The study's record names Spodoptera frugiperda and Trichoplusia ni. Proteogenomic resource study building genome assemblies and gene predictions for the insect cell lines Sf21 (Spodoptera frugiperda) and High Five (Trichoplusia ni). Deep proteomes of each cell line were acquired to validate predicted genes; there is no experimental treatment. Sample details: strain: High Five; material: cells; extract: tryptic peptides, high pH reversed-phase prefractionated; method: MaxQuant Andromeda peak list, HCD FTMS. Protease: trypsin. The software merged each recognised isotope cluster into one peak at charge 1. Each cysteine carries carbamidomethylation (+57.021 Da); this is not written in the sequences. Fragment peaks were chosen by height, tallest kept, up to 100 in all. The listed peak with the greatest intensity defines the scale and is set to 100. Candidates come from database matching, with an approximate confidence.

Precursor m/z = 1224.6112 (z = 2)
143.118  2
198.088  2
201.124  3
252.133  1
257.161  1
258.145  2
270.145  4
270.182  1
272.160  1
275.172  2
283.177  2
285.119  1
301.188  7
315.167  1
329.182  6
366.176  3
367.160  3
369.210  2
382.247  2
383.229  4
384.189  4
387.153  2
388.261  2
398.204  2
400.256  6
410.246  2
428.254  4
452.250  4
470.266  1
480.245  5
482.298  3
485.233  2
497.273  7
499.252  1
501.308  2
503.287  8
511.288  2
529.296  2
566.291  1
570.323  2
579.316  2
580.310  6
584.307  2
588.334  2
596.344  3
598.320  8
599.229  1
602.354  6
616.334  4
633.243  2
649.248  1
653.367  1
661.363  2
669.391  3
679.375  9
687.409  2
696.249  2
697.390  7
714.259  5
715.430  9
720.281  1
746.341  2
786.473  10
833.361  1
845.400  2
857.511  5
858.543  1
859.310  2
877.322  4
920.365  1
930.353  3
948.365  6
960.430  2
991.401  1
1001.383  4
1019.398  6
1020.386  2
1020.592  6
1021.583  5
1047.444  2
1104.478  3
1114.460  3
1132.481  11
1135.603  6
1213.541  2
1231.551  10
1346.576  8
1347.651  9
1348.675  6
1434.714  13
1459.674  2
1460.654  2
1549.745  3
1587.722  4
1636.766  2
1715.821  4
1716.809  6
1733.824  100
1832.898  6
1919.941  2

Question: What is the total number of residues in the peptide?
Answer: Residues: 24.

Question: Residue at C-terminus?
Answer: K, that is, lysine.

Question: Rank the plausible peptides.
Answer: GTGIVTSVPSDSPDDYAALVDLQK (0.99)

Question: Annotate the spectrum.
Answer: 198.088 [b3-H2O+], 201.124 [internal VT], 257.161 [y2-H2O+], 258.145 [y2-NH3+], 270.182 [internal GIV], 272.160 [internal TGI], 275.172 [y2+], 301.188 [a4+], 329.182 [b4+], 387.153 [internal PSDS], 388.261 [y3+], 400.256 [a5+], 410.246 [b5-H2O+], 428.254 [b5+], 501.308 [a6+], 503.287 [y4+], 511.288 [b6-H2O+], 529.296 [b6+], 588.334 [a7+], 598.320 [b7-H2O+], 599.229 [internal PSDSPD], 602.354 [y5+], 616.334 [b7+], 697.390 [b8-H2O+], 715.430 [y6+], 786.473 [y7+], 857.511 [y8+], 1020.592 [y9+], 1135.603 [y10+], 1434.714 [y13+], 1549.745 [y14+], 1636.766 [y15+], 1715.821 [y16-H2O+], 1716.809 [y16-NH3+], 1733.824 [y16+], 1832.898 [y17+], 1919.941 [y18+]

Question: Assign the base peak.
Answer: It is y16+ at m/z 1733.824: the last 16 residues (PSDSPDDYAALVDLQK), charge 1+.

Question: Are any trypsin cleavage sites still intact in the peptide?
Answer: Missed sites: 0.

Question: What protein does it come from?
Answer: leucine--tRNA ligase (SFRICE_013336, A0A2H1W166, Spodoptera frugiperda), residues 389 to 412; it is shared, with other genes numbering 2.